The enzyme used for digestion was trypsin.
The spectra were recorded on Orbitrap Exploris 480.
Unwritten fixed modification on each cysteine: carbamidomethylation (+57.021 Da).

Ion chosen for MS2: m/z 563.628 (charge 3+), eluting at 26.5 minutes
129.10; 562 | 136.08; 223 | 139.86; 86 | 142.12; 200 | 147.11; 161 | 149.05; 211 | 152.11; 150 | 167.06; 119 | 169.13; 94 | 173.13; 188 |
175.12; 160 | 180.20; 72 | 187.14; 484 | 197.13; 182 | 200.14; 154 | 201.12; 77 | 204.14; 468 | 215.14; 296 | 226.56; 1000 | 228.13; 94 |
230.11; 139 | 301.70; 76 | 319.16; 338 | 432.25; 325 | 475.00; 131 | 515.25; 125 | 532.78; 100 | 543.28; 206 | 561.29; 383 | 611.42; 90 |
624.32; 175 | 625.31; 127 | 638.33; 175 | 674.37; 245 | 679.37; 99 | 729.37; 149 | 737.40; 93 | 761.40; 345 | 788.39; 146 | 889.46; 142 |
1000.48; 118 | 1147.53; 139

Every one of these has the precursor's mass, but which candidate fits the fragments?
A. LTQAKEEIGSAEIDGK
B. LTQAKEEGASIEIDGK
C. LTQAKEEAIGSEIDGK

The peptide is LTQAKEEGASIEIDGK (B). Matched ions (b and y): 10 for A, 12 for B and 10 for C.

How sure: very high
Annotated peaks:
mz,ion
129.10,y1-H2O
187.14,a2
204.14,y2
561.29,y5
761.40,y7
319.16,y3
432.25,y4
215.14,b2
674.37,y6
543.28,y5-H2O
173.13,internal-SI-CO
197.13,b2-H2O
638.33,y12++
147.11,y1
200.14,internal-AK
729.37,y14-NH3++
788.39,y15++
889.46,y9
1147.53,y11
230.11,internal-TQ
1000.48,y10-H2O
201.12,internal-SI